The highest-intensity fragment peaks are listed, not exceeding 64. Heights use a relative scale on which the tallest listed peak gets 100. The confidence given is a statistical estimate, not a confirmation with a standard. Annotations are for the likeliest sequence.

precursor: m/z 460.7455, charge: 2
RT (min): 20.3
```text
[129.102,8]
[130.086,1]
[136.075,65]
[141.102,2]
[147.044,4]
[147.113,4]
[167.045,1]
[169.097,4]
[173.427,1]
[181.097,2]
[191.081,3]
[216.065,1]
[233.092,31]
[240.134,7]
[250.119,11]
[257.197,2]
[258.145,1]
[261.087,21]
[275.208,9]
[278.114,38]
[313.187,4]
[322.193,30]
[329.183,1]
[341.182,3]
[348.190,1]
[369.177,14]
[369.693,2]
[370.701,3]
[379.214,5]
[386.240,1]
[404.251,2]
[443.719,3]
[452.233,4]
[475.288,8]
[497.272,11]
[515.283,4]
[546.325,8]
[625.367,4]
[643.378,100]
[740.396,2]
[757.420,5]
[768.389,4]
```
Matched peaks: 147.11 -> y1; 275.21 -> y2; 404.25 -> y3; 475.29 -> y4; 546.33 -> y5; 643.38 -> y6; 322.19 -> y6^2; 757.42 -> y7; 379.21 -> y7^2; 278.11 -> b2; 129.10 -> y1-H2O; 130.09 -> y1-NH3; 257.20 -> y2-H2O; 386.24 -> y3-H2O; 625.37 -> y6-H2O; 313.19 -> y6-H2O^2; 740.40 -> y7-NH3; 370.70 -> y7-NH3^2; 261.09 -> b2-NH3; 250.12 -> a2; 452.23 -> precursor-NH3^2; 141.10 -> int PA-CO; 169.10 -> int PA; 240.13 -> int PAA; 258.15 -> int EK; 329.18 -> int AEK; 369.18 -> int PAAE; 497.27 -> int PAAEK; 136.08 -> immonium Y
Putative IDs:
* YNPAAEKK | firm
Mods: none
Chemical formula: C41H65N11O13
Monoisotopic mass: 919.4763 Da
Precursor mass error: +0.1 ppm
Explained intensity: 86%
Backbone bonds with an ion: 7 of 7

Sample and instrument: Experimental condition: material: cell lysate; treatment: vehicle (DMSO); time: 4 h. Digestion of the proteins employed trypsin. Data were collected on Orbitrap Fusion.